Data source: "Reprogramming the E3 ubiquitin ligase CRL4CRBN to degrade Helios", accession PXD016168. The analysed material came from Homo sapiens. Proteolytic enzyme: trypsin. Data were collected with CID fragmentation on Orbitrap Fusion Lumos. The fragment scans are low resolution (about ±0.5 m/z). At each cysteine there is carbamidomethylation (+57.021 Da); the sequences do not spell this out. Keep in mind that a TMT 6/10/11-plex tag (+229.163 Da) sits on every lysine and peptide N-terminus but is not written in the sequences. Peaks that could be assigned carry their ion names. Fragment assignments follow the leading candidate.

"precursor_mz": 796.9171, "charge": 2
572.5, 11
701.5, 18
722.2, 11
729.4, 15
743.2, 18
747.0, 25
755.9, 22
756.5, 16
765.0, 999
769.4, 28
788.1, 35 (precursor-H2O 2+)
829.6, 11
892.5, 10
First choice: TLQEQSGAM(ox)NIR, 90%
Modified residues: oxidation on M9
Calculated monoisotopic mass: 1591.8191 Da
Measured neutral mass: 1591.820 Da